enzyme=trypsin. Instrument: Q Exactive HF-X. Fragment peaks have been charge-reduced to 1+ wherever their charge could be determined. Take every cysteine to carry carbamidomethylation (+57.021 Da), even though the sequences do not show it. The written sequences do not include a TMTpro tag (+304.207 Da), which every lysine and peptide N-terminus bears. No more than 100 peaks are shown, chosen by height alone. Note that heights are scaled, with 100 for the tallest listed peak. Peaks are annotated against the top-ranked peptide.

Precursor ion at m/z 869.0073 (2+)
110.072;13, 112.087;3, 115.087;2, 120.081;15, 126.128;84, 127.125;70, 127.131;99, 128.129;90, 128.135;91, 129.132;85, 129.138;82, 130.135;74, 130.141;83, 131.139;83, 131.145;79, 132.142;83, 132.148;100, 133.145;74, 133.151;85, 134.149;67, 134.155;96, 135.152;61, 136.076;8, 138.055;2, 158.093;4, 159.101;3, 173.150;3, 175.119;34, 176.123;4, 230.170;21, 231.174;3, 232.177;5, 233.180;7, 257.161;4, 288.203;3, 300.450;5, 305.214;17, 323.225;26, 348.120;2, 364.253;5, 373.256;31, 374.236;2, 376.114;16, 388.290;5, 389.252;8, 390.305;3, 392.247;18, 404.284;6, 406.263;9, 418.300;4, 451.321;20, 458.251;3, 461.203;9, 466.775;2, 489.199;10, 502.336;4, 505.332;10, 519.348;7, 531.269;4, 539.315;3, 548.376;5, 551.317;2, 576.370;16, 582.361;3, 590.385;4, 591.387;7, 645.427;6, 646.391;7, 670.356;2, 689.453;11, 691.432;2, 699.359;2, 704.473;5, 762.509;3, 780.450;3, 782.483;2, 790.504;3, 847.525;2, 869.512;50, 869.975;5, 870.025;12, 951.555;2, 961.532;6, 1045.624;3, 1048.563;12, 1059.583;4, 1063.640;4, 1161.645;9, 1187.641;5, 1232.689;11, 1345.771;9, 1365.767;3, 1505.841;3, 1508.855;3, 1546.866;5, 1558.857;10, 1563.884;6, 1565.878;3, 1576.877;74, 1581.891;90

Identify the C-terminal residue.
R, arginine.

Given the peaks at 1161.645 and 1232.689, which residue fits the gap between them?
The gap equals 71.044 and corresponds to alanine (A), which has a residue mass of 71.037.

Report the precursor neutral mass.
1736.000 Da [(m/z − 1.00728) × 2].

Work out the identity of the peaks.
132.148  tag reporter
127.131  tag reporter
134.155  tag reporter
128.135  tag reporter
128.129  tag reporter
133.151  tag reporter
129.132  tag reporter
126.128  tag reporter
131.139  tag reporter
130.141  tag reporter
132.142  tag reporter
129.138  tag reporter
131.145  tag reporter
130.135  tag reporter
133.145  tag reporter
127.125  tag reporter
134.149  tag reporter
135.152  tag reporter
175.119  y1
373.256  y3
392.247  b1
305.214  intact tag
576.370  b3
1048.563  y10
1232.689  y12
689.453  b4
505.332  b2
1161.645  y11
1345.771  y13
961.532  y9
548.376  a3
364.253  a1
176.123  y1 isotope
158.093  y1-NH3
1063.640  b8
257.161  y2-NH3
1045.624  b8-H2O
112.087  Imm-R-NH3

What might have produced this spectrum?
SLAISSSLVSDVVR (99%)

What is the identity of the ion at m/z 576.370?
m/z 576.370 = b3; the first 3 residues (SLA), charge 1+.

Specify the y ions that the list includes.
y1, y3, y9, y10, y11, y12 and y13.

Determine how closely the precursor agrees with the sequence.
Error in ppm: -0.2 (calculated m/z 869.0075).

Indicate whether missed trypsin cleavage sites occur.
Missed cleavages: none.